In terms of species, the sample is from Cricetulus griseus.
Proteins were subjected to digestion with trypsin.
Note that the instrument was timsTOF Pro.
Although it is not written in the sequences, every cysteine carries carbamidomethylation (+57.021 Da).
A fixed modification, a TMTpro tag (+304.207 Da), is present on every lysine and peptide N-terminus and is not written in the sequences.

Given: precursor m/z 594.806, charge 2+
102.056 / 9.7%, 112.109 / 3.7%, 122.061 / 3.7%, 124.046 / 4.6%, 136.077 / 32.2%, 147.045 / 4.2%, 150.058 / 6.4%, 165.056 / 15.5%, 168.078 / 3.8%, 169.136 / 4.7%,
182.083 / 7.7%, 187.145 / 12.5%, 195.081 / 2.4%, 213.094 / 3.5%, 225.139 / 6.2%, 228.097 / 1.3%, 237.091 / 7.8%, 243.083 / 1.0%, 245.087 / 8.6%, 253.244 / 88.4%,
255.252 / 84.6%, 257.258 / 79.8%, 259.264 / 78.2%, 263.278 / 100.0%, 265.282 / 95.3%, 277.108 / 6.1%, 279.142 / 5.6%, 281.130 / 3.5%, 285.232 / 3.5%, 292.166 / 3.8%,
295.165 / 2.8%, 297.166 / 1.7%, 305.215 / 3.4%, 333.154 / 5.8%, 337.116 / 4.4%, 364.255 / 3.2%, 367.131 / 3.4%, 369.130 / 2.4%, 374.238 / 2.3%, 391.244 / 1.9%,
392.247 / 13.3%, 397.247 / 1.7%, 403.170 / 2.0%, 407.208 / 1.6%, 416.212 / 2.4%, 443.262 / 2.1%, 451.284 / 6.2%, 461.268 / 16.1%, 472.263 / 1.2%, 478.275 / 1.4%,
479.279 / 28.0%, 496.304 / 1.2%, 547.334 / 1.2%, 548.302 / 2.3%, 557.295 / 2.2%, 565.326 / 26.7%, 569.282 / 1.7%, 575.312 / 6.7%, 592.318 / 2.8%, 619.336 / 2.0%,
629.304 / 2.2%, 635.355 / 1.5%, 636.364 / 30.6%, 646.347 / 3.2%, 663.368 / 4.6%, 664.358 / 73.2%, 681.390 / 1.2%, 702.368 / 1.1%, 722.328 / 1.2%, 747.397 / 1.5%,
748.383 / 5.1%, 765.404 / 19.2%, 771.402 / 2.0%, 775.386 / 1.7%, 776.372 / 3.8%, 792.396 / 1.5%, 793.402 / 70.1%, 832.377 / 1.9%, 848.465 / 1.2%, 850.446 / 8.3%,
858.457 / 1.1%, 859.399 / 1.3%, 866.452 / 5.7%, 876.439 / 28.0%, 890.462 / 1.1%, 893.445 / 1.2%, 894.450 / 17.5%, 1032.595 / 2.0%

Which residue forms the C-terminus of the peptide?
Tyrosine [Y].

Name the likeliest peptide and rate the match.
SSNAETLY
Confidence: 99%
Other candidates: none

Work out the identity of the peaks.
664.358 is b4; 793.402 is b5; 136.077 is immonium Y; 636.364 is a4; 876.439 is b6-H2O; 479.279 is b2; 565.326 is a3; 765.404 is a5; 894.450 is b6; 461.268 is b2-H2O; 392.247 is b1; 102.056 is immonium E; 182.083 is y1; 575.312 is b3-H2O; 451.284 is a2; 866.452 is a6; 776.372 is b5-NH3; 305.215 is cleaved tag; 364.255 is a1; 646.347 is b4-H2O; 295.165 is y2; 775.386 is b5-H2O